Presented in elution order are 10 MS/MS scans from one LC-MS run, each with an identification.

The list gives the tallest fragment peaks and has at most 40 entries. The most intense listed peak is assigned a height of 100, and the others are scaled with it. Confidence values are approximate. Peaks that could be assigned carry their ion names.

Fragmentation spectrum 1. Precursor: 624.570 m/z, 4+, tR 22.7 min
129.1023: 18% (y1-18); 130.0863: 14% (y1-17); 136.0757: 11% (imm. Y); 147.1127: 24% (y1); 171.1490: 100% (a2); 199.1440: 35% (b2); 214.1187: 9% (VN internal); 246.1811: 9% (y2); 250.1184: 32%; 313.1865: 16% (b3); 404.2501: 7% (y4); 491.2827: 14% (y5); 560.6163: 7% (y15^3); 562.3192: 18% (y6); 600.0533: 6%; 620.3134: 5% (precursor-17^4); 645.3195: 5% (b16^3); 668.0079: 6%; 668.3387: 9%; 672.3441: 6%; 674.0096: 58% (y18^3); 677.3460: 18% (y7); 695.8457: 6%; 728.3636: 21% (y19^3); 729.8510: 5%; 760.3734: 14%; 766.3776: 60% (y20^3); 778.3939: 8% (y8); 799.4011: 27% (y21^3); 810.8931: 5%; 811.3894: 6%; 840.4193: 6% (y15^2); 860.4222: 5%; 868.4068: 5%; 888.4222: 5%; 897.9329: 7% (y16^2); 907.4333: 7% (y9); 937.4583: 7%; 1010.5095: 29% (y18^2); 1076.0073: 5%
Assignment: VVNYPKDNKRKMDETDASSAVK [99%]
PTMs: none
Measured neutral mass: 2494.251 Da
Order taken from the database: P5-K6, N8-D13, S19-A20

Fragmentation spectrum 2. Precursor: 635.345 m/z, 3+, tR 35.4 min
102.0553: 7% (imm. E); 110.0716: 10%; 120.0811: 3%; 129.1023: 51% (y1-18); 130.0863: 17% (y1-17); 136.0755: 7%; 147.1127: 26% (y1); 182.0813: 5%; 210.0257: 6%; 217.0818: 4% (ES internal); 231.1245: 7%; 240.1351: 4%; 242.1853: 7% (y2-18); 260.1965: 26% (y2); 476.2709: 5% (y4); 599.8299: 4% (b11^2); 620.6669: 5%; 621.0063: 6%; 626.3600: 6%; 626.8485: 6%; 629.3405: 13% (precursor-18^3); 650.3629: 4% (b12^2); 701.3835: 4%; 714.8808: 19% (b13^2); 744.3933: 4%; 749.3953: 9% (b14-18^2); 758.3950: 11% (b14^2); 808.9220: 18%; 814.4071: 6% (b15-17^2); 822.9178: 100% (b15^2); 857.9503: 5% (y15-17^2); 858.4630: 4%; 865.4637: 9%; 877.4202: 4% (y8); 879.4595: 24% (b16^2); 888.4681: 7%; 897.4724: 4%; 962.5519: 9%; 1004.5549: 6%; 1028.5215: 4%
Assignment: ATTRIRSQIGNTESELK [90%]
PTMs: none
Measured neutral mass: 1903.013 Da
Order taken from the database: A1-I9, G10-N11

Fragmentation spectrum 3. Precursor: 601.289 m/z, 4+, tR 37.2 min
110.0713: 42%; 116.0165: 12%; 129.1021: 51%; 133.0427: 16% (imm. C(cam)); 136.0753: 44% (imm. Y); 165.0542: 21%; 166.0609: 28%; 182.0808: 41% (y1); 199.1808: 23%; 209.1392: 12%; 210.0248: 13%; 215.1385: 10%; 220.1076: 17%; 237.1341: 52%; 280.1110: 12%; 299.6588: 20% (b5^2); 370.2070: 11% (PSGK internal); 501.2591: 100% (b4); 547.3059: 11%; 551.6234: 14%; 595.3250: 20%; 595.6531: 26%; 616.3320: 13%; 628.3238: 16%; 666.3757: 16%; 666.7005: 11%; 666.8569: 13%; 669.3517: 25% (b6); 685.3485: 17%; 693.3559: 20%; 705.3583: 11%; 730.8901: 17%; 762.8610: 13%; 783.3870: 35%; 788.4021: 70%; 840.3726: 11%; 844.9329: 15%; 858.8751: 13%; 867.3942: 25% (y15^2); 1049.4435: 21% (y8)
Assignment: RLAC[+57.0215]PAPSGKSEVPERPNNC[+57.0215]Y [90%]
PTMs: carbamidomethylation on C4 and carbamidomethylation on C20
Measured neutral mass: 2401.127 Da
Order taken from the database: R1-C4, P7-V13, P14-C20

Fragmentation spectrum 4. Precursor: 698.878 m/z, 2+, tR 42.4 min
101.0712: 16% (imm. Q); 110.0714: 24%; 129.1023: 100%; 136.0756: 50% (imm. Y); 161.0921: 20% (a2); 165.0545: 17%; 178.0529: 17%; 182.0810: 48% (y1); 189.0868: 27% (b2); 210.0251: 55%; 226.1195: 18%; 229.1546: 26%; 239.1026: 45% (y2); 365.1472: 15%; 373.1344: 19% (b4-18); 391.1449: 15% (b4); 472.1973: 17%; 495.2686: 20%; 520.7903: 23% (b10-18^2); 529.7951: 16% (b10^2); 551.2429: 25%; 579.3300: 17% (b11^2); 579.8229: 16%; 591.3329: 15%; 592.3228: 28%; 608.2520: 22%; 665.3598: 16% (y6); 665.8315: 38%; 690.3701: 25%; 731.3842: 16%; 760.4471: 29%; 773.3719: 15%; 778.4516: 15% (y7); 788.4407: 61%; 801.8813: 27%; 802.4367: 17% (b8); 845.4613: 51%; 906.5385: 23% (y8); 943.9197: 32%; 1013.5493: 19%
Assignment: TSDSVKLAKQVGY as its M+1 isotope [99%]
PTMs: none
Measured neutral mass: 1395.741 Da (M+1 peak)
Order taken from the database: T1-S2, D3-S4, K9-Q10

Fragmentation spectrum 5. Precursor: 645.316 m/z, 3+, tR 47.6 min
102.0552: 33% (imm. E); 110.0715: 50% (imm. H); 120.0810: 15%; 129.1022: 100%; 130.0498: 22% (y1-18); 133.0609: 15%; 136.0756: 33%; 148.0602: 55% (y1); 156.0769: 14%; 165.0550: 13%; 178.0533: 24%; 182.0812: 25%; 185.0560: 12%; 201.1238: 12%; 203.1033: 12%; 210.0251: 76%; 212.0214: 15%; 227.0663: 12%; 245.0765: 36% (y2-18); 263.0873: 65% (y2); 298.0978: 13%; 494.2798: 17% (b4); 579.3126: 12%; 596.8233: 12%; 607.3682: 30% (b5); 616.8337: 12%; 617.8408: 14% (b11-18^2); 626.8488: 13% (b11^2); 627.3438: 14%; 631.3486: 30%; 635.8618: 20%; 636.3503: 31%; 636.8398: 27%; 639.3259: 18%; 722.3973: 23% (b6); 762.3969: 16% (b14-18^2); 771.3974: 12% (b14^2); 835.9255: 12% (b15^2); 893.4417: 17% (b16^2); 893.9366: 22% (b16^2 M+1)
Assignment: RSHLIDKGMLTSTTEDE as its M+1 isotope [90%]
PTMs: none
Measured neutral mass: 1932.926 Da (M+1 peak)
Order taken from the database: R1-L4, K7-T11, S12-T14

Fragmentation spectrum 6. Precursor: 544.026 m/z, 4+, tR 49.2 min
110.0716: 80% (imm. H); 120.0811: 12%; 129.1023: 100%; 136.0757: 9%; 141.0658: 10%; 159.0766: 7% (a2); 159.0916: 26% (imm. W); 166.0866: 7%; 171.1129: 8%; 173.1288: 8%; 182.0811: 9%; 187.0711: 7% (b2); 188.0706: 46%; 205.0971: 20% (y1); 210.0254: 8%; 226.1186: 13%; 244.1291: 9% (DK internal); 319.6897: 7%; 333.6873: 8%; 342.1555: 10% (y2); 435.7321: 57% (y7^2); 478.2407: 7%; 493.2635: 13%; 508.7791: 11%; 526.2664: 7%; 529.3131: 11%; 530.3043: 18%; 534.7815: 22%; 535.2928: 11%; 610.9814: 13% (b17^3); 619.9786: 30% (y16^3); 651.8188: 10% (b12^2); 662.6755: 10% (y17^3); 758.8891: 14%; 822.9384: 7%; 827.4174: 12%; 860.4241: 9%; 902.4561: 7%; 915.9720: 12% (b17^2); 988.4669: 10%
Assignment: ADKSLATRTDQDSRTALHW as its M+1 isotope [90%]
PTMs: none
Measured neutral mass: 2172.075 Da (M+1 peak)
Order taken from the database: A1-D2, S4-D12, S13-L17

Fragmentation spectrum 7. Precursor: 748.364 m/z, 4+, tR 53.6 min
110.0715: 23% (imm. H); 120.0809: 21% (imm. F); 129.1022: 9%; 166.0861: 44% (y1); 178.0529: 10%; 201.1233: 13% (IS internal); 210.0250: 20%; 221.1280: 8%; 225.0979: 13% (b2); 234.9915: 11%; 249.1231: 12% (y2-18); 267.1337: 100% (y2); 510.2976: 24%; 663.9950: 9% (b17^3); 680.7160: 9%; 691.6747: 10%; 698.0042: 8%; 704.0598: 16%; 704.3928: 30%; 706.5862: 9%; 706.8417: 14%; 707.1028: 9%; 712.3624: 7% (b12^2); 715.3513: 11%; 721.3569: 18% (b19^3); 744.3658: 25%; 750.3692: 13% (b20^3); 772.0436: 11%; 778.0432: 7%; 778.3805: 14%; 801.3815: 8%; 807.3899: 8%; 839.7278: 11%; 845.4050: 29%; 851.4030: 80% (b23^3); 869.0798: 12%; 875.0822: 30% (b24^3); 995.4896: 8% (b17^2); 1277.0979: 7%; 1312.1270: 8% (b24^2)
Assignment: HSQISKSRQELEQHSVDTASTSDAVTF as its M+2 isotope [90%]
PTMs: none
Measured neutral mass: 2989.427 Da (M+2 peak)
Order taken from the database: H1-S2, Q3-E12, Q13-D17, T18-A19, T21-D23

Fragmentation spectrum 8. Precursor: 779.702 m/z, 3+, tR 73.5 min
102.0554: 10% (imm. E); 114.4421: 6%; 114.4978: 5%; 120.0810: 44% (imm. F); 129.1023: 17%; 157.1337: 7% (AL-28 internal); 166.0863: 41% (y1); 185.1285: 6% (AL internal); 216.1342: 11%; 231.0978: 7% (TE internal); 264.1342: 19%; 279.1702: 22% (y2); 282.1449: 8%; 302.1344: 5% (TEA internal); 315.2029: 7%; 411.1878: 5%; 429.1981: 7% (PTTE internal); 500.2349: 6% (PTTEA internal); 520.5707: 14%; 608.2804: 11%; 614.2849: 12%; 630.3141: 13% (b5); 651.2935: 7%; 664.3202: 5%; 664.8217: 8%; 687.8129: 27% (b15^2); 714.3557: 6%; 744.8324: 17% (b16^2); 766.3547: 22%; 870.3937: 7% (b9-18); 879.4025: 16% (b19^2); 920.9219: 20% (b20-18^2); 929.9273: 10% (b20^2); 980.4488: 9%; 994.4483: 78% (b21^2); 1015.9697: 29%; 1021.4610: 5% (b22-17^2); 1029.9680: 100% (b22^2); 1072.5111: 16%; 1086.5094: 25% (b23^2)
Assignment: ARRMDGGSGGLGSGDNAPTTEALF [90%]
PTMs: none
Measured neutral mass: 2336.084 Da
Order taken from the database: A1-D5, G6-D15, A17-T19

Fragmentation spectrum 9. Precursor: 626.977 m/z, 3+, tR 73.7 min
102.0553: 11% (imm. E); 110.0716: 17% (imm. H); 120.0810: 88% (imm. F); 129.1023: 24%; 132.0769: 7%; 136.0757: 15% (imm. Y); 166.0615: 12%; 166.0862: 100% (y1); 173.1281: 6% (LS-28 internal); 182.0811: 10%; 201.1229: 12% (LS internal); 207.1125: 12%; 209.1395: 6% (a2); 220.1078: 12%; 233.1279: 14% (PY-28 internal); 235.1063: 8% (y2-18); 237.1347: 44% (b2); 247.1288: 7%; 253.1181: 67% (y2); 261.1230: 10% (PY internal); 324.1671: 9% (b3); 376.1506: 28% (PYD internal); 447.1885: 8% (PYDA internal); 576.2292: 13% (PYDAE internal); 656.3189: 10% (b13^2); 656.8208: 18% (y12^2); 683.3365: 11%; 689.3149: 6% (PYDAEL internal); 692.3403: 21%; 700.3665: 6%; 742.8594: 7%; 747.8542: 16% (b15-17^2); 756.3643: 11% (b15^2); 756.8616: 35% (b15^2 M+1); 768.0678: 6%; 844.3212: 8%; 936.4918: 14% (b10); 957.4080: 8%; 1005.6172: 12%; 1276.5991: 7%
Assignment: VHSGPSKGSVPYDAELSF as its M+2 isotope [90%]
PTMs: none
Measured neutral mass: 1877.909 Da (M+2 peak)
Order taken from the database: V1-H2, G4-S6, K7-V10, P11-D13, A14-E15

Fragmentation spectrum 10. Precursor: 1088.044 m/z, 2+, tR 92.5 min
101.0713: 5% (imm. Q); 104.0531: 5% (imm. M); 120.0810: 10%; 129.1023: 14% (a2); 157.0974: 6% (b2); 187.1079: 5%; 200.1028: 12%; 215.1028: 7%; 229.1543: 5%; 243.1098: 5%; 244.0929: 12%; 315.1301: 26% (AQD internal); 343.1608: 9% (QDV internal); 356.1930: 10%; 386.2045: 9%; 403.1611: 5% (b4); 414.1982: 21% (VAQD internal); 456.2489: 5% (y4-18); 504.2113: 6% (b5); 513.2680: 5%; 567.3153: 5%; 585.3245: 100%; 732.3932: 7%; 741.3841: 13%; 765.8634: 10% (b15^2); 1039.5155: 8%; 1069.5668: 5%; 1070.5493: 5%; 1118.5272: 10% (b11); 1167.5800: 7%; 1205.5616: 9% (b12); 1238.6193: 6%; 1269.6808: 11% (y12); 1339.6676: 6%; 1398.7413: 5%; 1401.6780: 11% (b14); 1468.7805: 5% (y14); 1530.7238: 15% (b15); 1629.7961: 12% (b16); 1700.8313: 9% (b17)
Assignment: GVMDTTTAQGRSPVEVAQDVL as its M+1 isotope [99%]
PTMs: none
Measured neutral mass: 2174.073 Da (M+1 peak)
Order taken from the database: G1-V2, M3-D4, A8-Q9, G10-R11, P13-V14, Q18-L21

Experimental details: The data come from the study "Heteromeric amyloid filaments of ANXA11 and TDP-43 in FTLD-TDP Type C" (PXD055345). The sample analysed here came from Homo sapiens. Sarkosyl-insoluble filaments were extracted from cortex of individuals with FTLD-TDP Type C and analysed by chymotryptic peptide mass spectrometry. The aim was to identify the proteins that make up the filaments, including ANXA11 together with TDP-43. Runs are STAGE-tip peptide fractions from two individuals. Recorded for this sample: material: prefrontal cortex, sarkosyl-insoluble filament extract; clinical group: FTLD-TDP type C; extract: sarkosyl-insoluble, chymotrypsin digest; fraction: 3. The proteins underwent chymotrypsin digestion. For these measurements the instrument was Q Exactive Plus and fragmentation was done by HCD.